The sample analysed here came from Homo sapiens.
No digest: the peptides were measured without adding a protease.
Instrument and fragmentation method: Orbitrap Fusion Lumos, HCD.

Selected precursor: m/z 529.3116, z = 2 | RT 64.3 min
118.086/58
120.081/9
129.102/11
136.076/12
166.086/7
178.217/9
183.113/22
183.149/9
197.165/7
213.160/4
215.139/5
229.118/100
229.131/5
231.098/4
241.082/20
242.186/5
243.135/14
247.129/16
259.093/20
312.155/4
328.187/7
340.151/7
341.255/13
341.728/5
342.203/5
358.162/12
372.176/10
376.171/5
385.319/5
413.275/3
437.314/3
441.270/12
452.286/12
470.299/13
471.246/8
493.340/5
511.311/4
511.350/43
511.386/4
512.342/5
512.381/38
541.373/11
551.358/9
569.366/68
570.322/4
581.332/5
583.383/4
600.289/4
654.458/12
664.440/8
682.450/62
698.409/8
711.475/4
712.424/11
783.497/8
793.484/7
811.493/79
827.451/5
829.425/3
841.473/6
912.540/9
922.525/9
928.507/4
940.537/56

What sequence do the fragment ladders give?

Given a precursor m/z of 529.3116 and a charge of 2+, the neutral mass equals 1056.609 Da.

The y ladder begins at 19.018 (water plus a proton) and is read from the C-terminus:
y1 118.086: +99.068 = V
y2 247.129: +129.043 = E
y3 376.171: +129.042 = E
Going from the last y ion to the whole peptide (MH+): 681.44 = an unread stretch

b series, reading in from the N-terminus, initial value a proton (1.007):
b2 242.186: +241.179 = a gap that may be K + L/I (this step gives no order)
b3 341.255: +99.069 = V
b4 470.299: +129.044 = E
b5 569.366: +99.067 = V
b6 682.450: +113.084 = L/I
b7 811.493: +129.043 = E
b8 940.537: +129.044 = E
Last b ion to MH+ minus water: 99.07 = V

Result: <gap 241.179>VEVLEEV, incomplete where a mass is shown. L = Leu or Ile.

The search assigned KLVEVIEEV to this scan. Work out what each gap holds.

KL weighs 241.179, for the gap of 241.179.
The whole peptide comes to 1056.607 Da, against 1056.609 measured.

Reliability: confident
Matched peaks:
y1	118.086
y2	247.129
y3	376.171
b2	242.186
b3	341.255
b4	470.299
b5	569.366
b6	682.450
b6++	341.728
b7	811.493
b8	940.537
y2-H2O	229.118
y3-H2O	358.162
y4-H2O	471.246
b4-H2O	452.286
b5-H2O	551.358
b6-H2O	664.440
b7-H2O	793.484
b8-H2O	922.525
a5	541.373
a6	654.458
a7	783.497
a8	912.540
int LV	213.160
int IE-CO	215.139
int EE-CO	231.098
int EE-H2O	241.082
int IE	243.135
int EE	259.093
int VEV	328.187
int LVE	342.203
int IEE	372.176
int LVEV	441.270